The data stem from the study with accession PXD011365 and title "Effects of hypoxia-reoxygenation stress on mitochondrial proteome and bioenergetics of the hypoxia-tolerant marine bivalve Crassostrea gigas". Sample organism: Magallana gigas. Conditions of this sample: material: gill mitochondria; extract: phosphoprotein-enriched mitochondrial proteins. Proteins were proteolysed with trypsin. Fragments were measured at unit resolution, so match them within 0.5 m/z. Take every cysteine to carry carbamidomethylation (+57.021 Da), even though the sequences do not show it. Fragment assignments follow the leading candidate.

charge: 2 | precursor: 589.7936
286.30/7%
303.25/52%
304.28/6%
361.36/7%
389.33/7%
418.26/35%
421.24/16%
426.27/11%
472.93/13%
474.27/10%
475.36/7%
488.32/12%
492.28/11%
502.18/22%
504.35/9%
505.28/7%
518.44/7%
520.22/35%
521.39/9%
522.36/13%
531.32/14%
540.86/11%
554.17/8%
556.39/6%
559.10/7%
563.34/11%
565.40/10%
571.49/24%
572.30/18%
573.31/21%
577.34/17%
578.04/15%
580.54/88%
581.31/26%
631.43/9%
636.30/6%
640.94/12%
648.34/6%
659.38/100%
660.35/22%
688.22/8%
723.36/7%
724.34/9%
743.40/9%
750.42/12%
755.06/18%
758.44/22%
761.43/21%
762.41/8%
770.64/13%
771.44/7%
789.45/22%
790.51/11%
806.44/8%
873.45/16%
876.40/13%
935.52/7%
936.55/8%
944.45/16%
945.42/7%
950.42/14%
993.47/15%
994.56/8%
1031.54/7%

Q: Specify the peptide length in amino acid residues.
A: The peptide has 11 residues.

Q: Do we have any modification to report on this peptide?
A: None.

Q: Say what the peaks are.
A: y(2) = 303.25; y(3) = 418.26; b(4) = 421.24; y(9)^2 = 472.93; a(5) = 492.28; b(5)-18 = 502.18; b(5) = 520.22; b(5) M+1 = 521.39; y(4) = 531.32; a(6) = 563.34; b(6)-18 = 573.31; precursor-18^2 = 580.54; b(7) = 648.34; y(6) = 659.38; y(6) M+1 = 660.35; b(8)-18 = 743.40; y(7) = 758.44; b(8) = 761.43; b(8) M+1 = 762.41; y(8) = 873.45; b(9) = 876.40; y(9) = 944.45; y(9) M+1 = 945.42; y(10) = 1031.54

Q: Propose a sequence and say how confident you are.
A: FSADVAGIDQR
Certainty: very strong, 99%